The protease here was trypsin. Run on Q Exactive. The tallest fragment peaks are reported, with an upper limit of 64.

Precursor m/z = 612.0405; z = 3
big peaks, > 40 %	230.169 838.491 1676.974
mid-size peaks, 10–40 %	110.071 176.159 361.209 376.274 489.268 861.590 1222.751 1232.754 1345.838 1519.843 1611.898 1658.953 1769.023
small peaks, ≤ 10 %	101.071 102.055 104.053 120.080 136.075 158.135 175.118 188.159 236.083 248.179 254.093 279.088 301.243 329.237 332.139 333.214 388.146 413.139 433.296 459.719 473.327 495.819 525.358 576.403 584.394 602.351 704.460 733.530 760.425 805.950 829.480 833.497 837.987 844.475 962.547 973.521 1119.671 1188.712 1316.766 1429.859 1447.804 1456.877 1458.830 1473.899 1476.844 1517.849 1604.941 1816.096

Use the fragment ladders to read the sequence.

The precursor at m/z 612.0405 with charge 3+ has a neutral mass of 1833.100 Da.

y series | from C-terminus | start H2O + H+ (19.018):
y1 376.274: +357.256 = K(+229.16)
y2 733.530: +357.256 = K(+229.16)
y3 861.590: +128.060 = Q
y5 1119.671: +258.081 = a gap consistent with E + E
y6 1232.754: +113.083 = L/I
y7 1345.838: +113.084 = L/I
y8 1473.899: +128.061 = Q
End of the y ladder to MH+: 360.21 = M with the terminal +229.16

Series: b; read from: N-terminus; start: a proton (1.007):
b1 361.209: +360.202 = M with the terminal +229.16
b2 489.268: +128.059 = Q
b3 602.351: +113.083 = L/I
b5 844.475: +242.124 = a gap (could be E + L/I, in either order)
b6 973.521: +129.046 = E
b8 1458.830: +485.309 = a gap (could be K(+229.16) + Q, in either order)
Spacing between the final b ion and MH+ minus water: 357.27 = K(+229.16)

Across the two ladders, b 844.475 to the complement of y 1119.671: 129.03 = E

(tmt)-MQLLEEQK(tmt)K(tmt), calculated mass 1833.100 Da, is the peptide that was matched. The mass differences alone cannot distinguish L from I.

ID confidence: 0.99
Fragment ions: 101.071: imm. Q, 102.055: imm. E, 104.053: imm. M, 230.169: intact tag, 333.214: a1, 361.209: b1, 376.274: y1, 489.268: b2, 495.819: y4^2, 602.351: b3, 733.530: y2, 844.475: b5, 861.590: y3, 973.521: b6, 1119.671: y5, 1232.754: y6, 1345.838: y7, 1456.877: y8-NH3, 1458.830: b8, 1473.899: y8